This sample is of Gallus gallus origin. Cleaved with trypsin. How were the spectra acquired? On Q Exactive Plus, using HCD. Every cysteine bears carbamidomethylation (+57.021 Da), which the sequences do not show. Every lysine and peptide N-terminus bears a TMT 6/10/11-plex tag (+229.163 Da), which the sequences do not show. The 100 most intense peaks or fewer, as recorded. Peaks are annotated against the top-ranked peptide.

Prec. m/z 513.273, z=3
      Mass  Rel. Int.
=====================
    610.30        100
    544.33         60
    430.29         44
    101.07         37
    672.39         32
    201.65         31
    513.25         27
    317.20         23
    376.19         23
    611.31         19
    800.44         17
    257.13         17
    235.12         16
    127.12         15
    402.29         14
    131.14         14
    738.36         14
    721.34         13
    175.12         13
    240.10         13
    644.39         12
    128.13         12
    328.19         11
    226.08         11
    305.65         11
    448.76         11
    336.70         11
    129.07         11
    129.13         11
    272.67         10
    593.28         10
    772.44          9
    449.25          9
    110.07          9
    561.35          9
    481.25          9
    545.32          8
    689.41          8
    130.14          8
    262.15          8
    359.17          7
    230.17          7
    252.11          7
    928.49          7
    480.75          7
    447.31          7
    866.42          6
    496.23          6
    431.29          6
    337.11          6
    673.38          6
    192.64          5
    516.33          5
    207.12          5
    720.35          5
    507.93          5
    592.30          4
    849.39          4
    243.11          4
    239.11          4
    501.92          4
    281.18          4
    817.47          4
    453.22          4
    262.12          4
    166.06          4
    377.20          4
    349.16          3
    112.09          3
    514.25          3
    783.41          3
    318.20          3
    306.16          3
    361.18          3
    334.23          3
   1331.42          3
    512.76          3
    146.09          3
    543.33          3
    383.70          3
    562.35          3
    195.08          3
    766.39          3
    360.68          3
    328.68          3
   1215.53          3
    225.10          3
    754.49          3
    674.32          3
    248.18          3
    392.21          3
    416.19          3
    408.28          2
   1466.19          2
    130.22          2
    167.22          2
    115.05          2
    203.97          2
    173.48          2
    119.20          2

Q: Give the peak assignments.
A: y1 +R (175.12), y2 +S (262.15), y3 +N (376.19), y4^2 +H (257.13), y5 +P (610.30), y5^2 (305.65), y6 +Q (738.36), y7 +Q (866.42), b1 +S (317.20), b2 +I (430.29), b3 +N (544.33), b4 +Q (672.39), b5 +Q (800.44), b6 +Q (928.49), y3-NH3 (359.17), y4-NH3 (496.23), y5-H2O (592.30), y5-NH3 (593.28), y6-H2O (720.35), y6-NH3 (721.34), y6-H2O^2 (360.68), y6-NH3^2 (361.18), y7-NH3 (849.39), b5-NH3 (783.41), a2 (402.29), a3 (516.33), a4 (644.39), a5 (772.44), internal-PH-CO (207.12), internal-PH (235.12), internal-NQ (243.11), internal-HN (252.11), internal-PHN (349.16), Imm-Q (101.07), Imm-H (110.07), Imm-R-NH3 (112.09), whole tag (230.17), reporter (127.12), reporter (128.13), reporter (129.13), reporter (130.14), reporter (131.14), y5^2 13C (306.16), b1 13C (318.20), y3 13C (377.20), b2 13C (431.29), y5 13C (611.31), b4 13C (673.38)

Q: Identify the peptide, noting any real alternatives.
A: SINQQQPHNSR (confidence 0.99)

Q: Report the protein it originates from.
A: Synaptosomal-associated protein (SNAP23, A0A8V0Z410), residues 121 to 131.

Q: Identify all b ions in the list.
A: b1, b2, b3, b4, b5 and b6.

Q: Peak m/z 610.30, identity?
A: The ion observed at m/z 610.30 is y5. It represents the last 5 residues (PHNSR), charge 1+.